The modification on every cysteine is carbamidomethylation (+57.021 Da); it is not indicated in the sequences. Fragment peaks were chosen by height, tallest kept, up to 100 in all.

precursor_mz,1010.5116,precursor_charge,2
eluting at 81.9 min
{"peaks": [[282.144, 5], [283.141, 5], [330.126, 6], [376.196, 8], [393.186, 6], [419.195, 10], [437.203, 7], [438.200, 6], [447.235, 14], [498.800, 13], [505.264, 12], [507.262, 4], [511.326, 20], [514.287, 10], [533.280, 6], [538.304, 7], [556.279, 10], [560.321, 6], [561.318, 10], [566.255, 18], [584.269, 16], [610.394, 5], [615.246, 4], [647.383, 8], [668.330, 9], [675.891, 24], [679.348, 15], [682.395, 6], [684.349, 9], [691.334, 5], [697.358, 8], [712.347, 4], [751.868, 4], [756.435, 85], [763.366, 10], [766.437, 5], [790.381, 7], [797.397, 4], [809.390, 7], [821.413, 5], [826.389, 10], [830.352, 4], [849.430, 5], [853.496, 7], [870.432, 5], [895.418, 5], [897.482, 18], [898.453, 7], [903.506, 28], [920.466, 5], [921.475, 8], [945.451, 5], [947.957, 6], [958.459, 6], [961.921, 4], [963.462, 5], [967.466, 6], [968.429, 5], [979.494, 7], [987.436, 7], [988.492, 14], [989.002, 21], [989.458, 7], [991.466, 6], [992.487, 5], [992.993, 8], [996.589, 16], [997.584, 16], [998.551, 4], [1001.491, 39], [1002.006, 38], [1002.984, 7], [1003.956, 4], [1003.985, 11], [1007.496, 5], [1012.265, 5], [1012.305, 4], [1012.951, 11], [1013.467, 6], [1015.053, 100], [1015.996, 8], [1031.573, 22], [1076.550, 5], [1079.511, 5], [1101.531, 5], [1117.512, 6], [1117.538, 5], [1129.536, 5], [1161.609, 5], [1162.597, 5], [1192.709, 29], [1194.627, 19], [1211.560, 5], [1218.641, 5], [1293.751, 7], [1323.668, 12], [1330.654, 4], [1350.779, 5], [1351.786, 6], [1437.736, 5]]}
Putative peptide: ATTYFIEYQFPVIANSR
ID confidence: high, 99%
Other contenders: nothing close
PTMs: none
Monoisotopic mass: 2019.0102 Da
Share of listed intensity explained: 35%
Backbone bonds with an ion: 10 of 16
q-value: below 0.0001
Measured neutral mass: 2019.009 Da
Residues whose order the peaks leave open: A1-Y4, P11-V12, N15-R17
Fragment ions:
* 376.20 = y3
* 447.24 = y4
* 560.32 = y5
* 756.44 = y7
* 903.51 = y8
* 1031.57 = y9
* 1194.63 = y10
* 1323.67 = y11
* 437.20 = b4
* 584.27 = b5
* 697.36 = b6
* 826.39 = b7
* 989.46 = b8
* 1117.51 = b9
* 419.20 = b4-H2O
* 566.26 = b5-H2O
* 679.35 = b6-H2O
* 556.28 = a5
* 1001.49 = precursor-H2O^2
* 1002.01 = precursor-NH3^2

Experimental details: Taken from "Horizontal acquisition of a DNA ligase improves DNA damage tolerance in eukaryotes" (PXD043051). The sample was sourced from Adineta vaga. Sample details: material: whole animal soluble protein extract. Enzymatic digestion was performed using trypsin. The instrument used was timsTOF Pro.